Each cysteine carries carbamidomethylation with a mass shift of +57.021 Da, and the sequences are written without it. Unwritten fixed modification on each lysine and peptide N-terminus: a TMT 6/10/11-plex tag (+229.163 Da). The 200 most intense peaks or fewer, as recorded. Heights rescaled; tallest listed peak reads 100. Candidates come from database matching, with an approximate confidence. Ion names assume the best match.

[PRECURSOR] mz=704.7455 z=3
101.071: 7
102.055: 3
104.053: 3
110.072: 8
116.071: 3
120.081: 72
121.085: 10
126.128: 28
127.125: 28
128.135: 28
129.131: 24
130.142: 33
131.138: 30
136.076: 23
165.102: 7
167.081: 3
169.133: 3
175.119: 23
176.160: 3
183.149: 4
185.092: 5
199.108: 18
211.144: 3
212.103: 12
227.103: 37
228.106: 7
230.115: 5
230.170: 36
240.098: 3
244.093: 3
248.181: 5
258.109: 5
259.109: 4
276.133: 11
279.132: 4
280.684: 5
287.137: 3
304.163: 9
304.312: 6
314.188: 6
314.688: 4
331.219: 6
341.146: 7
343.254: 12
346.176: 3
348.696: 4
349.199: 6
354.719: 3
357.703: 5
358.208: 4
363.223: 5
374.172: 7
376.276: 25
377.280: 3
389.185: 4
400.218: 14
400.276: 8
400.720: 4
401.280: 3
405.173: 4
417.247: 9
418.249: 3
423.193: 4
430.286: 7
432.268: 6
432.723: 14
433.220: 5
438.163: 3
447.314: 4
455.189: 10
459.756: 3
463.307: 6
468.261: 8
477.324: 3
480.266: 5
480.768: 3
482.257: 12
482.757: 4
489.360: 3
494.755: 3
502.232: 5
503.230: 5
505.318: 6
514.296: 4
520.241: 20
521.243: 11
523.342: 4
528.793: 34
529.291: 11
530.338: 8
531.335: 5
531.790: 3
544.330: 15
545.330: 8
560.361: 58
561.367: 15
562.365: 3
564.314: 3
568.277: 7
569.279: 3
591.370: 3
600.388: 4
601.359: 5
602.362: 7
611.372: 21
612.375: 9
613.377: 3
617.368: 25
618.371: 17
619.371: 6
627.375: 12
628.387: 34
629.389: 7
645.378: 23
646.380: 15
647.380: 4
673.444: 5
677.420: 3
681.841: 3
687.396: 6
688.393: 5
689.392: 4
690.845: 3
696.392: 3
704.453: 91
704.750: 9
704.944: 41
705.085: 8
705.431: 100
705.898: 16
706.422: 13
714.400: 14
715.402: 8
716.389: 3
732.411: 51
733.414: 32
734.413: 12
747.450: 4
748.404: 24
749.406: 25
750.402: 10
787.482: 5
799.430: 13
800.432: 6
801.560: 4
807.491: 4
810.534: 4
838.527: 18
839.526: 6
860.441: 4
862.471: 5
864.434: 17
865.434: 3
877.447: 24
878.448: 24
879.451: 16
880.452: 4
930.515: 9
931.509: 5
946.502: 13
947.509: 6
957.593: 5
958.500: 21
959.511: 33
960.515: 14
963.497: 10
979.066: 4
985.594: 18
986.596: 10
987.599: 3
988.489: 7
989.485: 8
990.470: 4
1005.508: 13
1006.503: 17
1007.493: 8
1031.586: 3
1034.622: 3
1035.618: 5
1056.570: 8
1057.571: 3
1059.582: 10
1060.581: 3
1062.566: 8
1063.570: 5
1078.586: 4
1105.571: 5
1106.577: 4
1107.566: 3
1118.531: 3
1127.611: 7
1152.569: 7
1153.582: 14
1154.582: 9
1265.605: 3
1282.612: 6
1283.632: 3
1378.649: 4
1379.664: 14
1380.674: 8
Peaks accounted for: E immonium at 102.06 | F immonium at 120.08 | F immonium 13C at 121.09 | tag reporter at 126.13 | tag reporter at 127.13 | tag reporter at 128.14 | tag reporter at 129.13 | tag reporter at 130.14 | tag reporter at 131.14 | tag ion at 230.17 | y3++ at 280.68 | b1 at 331.22 | int PNE at 341.15 | y1 at 376.28 | y1 13C at 377.28 | b2 at 432.27 | int PNEN at 455.19 | y2 at 463.31 | y3 at 560.36 | y3 13C at 561.37 | y3 13C2 at 562.37 | y8++ at 564.31 | int PNENL at 568.28 | int PNENL 13C at 569.28 | b4 at 628.39 | b4 13C at 629.39 | y4 at 673.44 | y5 at 787.48 | a6 at 810.53 | b6 at 838.53 | b6 13C at 839.53 | a7 at 957.59 | b7 at 985.59 | b7 13C at 986.60 | b7 13C2 at 987.60
Peptide call: TTPVPLFPNENLPSK
Match confidence: 99%
Molecular formula: C92[13C]8H160N20[15N]2O27 | Monoisotopic mass: 2111.2032 Da | Precursor mass error: +5.4 ppm | Matched intensity: 26% | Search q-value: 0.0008 | Protein's organism: Rattus norvegicus | Stretches of unproven order: P3-V4, P5-L6, P8-E10
Further peaks fit a co-eluting peptide: LSNTSPEFQEMSLLER (3+), giving y1 at 175.12 | y2 at 304.16 | y3 at 417.25 | b2 at 430.29 | b3 at 544.33 | b4 at 645.38 | b5 at 732.41 | y6 at 748.40 | y7 at 877.45 | b7 at 958.50 | y8 at 1005.51 | b8 at 1105.57 | y9 at 1152.57

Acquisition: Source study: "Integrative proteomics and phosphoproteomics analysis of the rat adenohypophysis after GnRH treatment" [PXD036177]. The sample was taken from Rattus norvegicus. Digestion protease: trypsin. MS2 spectra: HCD, acquired on Q Exactive HF.